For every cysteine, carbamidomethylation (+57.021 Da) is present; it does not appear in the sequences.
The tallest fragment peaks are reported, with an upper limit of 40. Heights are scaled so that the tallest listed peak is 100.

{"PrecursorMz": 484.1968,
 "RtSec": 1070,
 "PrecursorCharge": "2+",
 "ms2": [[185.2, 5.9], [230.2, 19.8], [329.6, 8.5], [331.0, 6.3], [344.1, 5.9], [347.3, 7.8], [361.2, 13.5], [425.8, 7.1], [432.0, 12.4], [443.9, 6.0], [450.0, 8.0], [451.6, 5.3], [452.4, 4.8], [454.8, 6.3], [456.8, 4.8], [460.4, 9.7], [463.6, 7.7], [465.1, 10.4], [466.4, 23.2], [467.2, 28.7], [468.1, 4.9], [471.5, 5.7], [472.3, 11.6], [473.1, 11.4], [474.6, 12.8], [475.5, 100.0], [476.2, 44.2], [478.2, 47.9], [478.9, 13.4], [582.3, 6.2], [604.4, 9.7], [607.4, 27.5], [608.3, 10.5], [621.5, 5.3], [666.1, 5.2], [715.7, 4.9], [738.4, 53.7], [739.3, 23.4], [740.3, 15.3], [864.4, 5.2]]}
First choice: NDMEMEAK
Posterior probability: 99%
PTMs: none
Molecular formula: C37H62N10O16S2
Error: +0.4 ppm
Matched intensity: 53%
Backbone bonds with an ion: 4 of 7
Order not shown by the fragments: N1-D2, E6-K8
What each peak is: b2 at 230.2, b3-NH3 at 344.1, y3 at 347.3, b3 at 361.2, b4-H2O at 472.3, prec-H2O++ at 475.5, y4 at 478.2, y5 at 607.4, y5 isotope at 608.3, b5 at 621.5, y6 at 738.4, y6 isotope at 739.3

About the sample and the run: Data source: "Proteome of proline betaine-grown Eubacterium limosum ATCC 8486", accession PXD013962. The sample was prepared from Eubacterium limosum. Protein cleavage by trypsin. Instrument used: Orbitrap Fusion. Low-resolution MS/MS; allow 0.5 m/z on fragment masses.